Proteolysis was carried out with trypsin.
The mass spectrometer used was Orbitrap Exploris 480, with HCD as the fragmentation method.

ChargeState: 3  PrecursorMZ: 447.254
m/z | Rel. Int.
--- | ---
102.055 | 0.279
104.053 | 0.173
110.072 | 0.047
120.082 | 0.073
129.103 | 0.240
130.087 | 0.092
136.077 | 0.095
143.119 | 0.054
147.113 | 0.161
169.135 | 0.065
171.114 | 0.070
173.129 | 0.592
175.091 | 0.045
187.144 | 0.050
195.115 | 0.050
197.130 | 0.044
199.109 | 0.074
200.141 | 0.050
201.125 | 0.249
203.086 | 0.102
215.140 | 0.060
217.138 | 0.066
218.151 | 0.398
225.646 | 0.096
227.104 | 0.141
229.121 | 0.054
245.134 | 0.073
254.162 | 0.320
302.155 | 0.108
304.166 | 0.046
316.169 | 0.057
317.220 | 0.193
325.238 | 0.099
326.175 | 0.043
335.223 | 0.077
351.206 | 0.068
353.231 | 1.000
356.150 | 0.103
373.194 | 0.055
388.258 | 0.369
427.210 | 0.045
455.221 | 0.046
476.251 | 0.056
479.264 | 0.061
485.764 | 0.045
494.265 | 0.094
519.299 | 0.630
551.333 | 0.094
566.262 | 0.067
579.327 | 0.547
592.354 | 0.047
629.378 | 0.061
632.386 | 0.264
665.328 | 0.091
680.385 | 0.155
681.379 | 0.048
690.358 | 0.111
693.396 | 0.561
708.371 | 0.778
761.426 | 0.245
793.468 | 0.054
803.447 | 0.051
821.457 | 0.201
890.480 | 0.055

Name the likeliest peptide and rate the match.
RPVPEELMAVAK 99%

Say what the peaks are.
102.06 is imm E; 104.05 is imm M; 129.10 is y1-18; 130.09 is y1-17; 143.12 is int(AV-28); 147.11 is y1; 169.14 is int(PV-28); 171.11 is int(AV); 175.09 is int(MA-28); 197.13 is int(PV); 199.11 is int(PE-28); 200.14 is y2-18; 201.13 is y2-17; 203.09 is int(MA); 217.14 is int(LM-28); 218.15 is y2; 225.65 is b4^2+; 227.10 is int(PE); 245.13 is int(LM); 254.16 is b2; 302.16 is int(MAV); 316.17 is int(LMA); 317.22 is y3; 325.24 is a3; 326.18 is int(VPE); 335.22 is b3-18; 353.23 is b3; 356.15 is int(PEE); 373.19 is int(MAVA); 388.26 is y4; 494.27 is y9^2+; 519.30 is y5; 551.33 is a5; 579.33 is b5; 632.39 is y6; 690.36 is b6-18; 708.37 is b6; 761.43 is y7; 803.45 is b7-18; 821.46 is b7

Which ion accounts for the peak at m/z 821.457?
m/z 821.457 represents b7, namely the first 7 residues (RPVPEEL), charge 1+.

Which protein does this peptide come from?
Uncharacterized protein (DEACI_1604, A0A8S0WXG5), residues 198 to 209.

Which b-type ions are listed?
b2, b3, b4, b5, b6 and b7.

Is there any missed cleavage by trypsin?
None present.